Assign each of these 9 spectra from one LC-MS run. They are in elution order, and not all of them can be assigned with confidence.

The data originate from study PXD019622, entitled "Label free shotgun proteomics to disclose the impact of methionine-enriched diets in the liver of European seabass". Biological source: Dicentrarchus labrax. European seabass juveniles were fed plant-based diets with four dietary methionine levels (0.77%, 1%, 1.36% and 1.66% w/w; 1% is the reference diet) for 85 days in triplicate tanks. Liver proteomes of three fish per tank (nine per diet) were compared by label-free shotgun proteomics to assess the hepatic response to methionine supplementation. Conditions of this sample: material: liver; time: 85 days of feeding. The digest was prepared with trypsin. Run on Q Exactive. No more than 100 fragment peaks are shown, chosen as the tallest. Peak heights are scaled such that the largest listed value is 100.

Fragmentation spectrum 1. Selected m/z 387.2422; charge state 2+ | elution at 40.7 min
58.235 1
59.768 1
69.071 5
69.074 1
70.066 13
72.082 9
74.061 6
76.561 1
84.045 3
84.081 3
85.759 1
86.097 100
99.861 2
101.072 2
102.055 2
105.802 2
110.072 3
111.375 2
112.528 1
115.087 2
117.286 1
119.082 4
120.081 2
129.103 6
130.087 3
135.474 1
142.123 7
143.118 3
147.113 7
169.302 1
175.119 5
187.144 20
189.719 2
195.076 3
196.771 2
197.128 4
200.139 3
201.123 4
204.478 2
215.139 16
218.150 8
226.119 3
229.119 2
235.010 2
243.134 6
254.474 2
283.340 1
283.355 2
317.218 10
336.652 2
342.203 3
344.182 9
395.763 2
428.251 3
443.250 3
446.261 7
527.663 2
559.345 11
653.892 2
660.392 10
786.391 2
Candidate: ITLEVAK (confidence 0.95)
Fragment assignments: 147.113 -> y1, 218.150 -> y2, 317.218 -> y3, 446.261 -> y4, 559.345 -> y5, 660.392 -> y6, 215.139 -> b2, 129.103 -> y1-H2O, 130.087 -> y1-NH3, 200.139 -> y2-H2O, 201.123 -> y2-NH3, 428.251 -> y4-H2O, 197.128 -> b2-H2O, 187.144 -> a2, 229.119 -> internal EV, 243.134 -> internal LE, 342.203 -> internal LEV, 344.182 -> internal TLE, 443.250 -> internal TLEV, 72.082 -> V immonium, 74.061 -> T immonium, 84.045 -> E-H2O immonium, 84.081 -> K-NH3 immonium, 86.097 -> L/I immonium, 102.055 -> E immonium

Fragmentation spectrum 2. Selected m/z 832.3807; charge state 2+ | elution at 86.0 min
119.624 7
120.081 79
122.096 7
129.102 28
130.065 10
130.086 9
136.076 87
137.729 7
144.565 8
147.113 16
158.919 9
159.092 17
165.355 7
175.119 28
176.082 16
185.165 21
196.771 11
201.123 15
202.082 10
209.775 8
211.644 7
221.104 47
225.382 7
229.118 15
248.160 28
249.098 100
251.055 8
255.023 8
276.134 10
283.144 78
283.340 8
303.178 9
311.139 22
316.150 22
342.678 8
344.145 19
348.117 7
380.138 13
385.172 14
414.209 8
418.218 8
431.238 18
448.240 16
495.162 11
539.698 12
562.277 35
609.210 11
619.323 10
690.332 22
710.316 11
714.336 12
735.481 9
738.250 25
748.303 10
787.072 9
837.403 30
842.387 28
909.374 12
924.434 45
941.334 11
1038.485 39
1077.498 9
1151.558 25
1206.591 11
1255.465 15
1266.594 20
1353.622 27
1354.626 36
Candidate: FYSDLNSFQMQQR (confidence 0.99)
Fragment assignments: 175.119 -> y1, 303.178 -> y2, 431.238 -> y3, 562.277 -> y4, 690.332 -> y5, 837.403 -> y6, 924.434 -> y7, 1038.485 -> y8, 1151.558 -> y9, 1266.594 -> y10, 1353.622 -> y11, 311.139 -> b2, 414.209 -> y3-NH3, 283.144 -> a2, 201.123 -> internal DL-CO, 202.082 -> internal NS, 229.118 -> internal DL, 276.134 -> internal FQ, 316.150 -> internal SDL, 120.081 -> F immonium, 136.076 -> Y immonium, 1354.626 -> y11 isotope

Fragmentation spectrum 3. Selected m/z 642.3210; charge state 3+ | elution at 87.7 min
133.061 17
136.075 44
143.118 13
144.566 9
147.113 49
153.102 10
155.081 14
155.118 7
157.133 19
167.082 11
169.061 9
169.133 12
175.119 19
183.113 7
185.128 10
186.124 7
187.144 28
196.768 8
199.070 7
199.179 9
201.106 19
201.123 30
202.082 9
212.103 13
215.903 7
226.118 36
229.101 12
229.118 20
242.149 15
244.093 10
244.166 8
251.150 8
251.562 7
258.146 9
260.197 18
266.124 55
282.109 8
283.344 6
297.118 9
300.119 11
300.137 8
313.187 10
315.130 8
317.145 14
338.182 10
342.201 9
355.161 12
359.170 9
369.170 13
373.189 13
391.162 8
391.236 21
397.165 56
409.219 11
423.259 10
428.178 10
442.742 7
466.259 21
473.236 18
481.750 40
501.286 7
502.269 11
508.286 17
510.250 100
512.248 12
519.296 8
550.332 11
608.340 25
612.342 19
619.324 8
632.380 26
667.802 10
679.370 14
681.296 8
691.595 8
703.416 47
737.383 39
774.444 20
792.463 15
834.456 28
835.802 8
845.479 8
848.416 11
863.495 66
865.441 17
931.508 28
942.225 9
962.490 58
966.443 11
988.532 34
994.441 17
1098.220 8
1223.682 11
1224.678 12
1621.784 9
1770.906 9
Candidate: AGHMIPSDQGPMALQMLK (confidence 0.99)
Fragment assignments: 147.113 -> y1, 260.197 -> y2, 391.236 -> y3, 519.296 -> y4, 632.380 -> y5, 703.416 -> y6, 834.456 -> y7, 931.508 -> y8, 466.259 -> y8++, 988.532 -> y9, 266.124 -> b3, 397.165 -> b4, 510.250 -> b5, 994.441 -> b10, 501.286 -> y4-H2O, 502.269 -> y4-NH3, 409.219 -> y7-NH3++, 369.170 -> a4, 966.443 -> a10, 282.109 -> internal PSD-H2O, 300.119 -> internal PSD, 300.137 -> internal PMA, 313.187 -> internal ALQ, 373.189 -> internal LQM, 428.178 -> internal PSDQ

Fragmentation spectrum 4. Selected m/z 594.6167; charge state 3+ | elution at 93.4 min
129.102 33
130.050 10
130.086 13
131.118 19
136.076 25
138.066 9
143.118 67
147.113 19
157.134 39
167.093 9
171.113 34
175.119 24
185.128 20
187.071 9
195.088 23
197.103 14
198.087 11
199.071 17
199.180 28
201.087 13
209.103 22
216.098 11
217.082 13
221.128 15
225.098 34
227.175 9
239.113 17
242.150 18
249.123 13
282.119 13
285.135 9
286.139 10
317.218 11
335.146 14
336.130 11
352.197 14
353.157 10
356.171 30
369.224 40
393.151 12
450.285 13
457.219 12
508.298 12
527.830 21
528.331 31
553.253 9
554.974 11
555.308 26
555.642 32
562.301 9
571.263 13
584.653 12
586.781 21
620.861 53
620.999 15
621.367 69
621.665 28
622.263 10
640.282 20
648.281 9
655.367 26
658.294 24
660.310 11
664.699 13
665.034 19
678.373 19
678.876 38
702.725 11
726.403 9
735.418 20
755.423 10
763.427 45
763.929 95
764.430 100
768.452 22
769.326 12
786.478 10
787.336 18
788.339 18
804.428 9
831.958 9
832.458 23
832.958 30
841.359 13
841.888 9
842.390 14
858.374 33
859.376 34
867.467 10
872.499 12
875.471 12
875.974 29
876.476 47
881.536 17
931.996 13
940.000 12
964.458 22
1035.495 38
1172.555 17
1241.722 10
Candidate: VAEYFHAC(cam)LENMGLK (confidence 0.90)
Fragment assignments: 147.113 -> y1, 317.218 -> y3, 562.301 -> y5, 804.428 -> y7, 964.458 -> y8, 1035.495 -> y9, 1172.555 -> y10, 586.781 -> y10++, 660.310 -> y11++, 841.888 -> y14++, 171.113 -> b2, 129.102 -> y1-H2O, 130.086 -> y1-NH3, 143.118 -> a2, 136.076 -> Y immonium, 842.390 -> y14++ isotope
Another precursor seems to contribute: FAHTNSEALLQSHGIDGEGVILFRPPR, charge 5, m/z 593.11; its peaks: 175.119 -> y1, 356.171 -> b3, 369.224 -> y3, 457.219 -> b4, 571.263 -> b5, 658.294 -> b6, 787.336 -> b7, 858.374 -> b8

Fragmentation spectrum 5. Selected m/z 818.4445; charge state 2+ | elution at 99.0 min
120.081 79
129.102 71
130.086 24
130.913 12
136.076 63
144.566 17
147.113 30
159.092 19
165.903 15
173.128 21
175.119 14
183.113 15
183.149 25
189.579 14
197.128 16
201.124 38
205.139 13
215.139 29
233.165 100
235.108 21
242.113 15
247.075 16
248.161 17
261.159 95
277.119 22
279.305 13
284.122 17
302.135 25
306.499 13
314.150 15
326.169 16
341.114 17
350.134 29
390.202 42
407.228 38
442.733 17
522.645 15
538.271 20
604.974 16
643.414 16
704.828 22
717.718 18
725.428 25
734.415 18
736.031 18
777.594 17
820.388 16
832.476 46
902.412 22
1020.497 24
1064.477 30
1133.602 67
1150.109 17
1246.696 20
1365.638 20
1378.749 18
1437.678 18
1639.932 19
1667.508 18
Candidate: LFEISDVVLKDETK (confidence 0.90)
Fragment assignments: 147.113 -> y1, 248.161 -> y2, 832.476 -> y7, 1133.602 -> y10, 1246.696 -> y11, 261.159 -> b2, 390.202 -> b3, 129.102 -> y1-H2O, 130.086 -> y1-NH3, 233.165 -> a2, 284.122 -> internal SDV-H2O, 302.135 -> internal SDV, 120.081 -> F immonium

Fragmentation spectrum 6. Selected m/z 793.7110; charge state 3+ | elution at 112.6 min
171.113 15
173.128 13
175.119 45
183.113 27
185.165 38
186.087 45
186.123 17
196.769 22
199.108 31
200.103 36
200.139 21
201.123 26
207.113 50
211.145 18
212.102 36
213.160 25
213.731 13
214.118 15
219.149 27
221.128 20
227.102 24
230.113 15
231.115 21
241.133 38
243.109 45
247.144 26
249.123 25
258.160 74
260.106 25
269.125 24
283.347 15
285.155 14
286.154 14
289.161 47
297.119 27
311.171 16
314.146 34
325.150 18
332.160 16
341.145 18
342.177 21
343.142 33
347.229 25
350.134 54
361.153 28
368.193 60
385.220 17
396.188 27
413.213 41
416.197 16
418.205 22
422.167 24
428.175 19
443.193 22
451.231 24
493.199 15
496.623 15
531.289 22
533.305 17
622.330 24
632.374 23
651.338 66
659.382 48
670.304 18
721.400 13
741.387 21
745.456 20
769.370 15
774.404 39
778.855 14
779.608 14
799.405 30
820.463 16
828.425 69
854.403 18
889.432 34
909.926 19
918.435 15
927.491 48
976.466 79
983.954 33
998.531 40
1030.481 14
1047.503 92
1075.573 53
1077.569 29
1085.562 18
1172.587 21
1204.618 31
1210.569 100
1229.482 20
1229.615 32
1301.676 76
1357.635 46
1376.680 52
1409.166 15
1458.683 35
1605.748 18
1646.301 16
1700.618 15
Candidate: unknown

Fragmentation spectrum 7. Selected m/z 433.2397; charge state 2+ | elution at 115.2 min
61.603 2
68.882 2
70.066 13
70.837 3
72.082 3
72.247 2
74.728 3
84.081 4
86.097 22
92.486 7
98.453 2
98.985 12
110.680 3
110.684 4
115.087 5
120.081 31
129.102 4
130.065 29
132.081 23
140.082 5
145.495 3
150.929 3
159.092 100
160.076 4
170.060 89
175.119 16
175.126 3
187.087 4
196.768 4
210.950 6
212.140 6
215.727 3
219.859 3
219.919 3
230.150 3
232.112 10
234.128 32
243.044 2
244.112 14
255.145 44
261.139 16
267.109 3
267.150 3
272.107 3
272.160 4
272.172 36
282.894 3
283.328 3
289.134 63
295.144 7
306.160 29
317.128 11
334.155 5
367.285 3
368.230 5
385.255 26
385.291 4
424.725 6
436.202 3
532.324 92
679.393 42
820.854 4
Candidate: no confident match

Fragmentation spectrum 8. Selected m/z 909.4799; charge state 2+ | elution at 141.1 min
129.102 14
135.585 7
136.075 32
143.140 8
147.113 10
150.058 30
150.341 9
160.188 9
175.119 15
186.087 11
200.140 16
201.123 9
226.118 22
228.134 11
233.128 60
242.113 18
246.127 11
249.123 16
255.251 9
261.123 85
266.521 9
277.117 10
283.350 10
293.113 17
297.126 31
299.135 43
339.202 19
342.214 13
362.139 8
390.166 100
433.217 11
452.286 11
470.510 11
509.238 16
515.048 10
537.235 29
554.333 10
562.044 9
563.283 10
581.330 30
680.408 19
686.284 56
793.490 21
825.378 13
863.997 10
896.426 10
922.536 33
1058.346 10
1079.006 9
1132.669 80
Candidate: no confident match

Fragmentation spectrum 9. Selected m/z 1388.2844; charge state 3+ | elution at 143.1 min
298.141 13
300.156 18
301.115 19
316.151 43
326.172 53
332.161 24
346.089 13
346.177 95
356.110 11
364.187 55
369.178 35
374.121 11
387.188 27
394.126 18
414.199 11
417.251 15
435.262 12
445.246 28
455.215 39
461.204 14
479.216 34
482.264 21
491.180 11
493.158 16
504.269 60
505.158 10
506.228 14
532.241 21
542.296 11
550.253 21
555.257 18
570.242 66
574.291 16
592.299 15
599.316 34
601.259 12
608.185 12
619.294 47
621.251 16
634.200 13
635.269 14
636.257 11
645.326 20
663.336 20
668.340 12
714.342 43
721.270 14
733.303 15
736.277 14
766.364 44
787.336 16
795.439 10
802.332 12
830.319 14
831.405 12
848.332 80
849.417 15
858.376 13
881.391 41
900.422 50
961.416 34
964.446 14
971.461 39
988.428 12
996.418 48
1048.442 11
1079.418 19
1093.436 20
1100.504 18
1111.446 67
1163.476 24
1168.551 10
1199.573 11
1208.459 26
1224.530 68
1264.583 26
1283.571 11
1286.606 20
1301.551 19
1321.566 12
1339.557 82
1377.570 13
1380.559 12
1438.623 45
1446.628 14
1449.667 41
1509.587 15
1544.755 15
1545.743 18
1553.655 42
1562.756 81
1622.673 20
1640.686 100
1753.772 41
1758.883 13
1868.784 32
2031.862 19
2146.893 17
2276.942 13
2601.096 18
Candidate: no confident match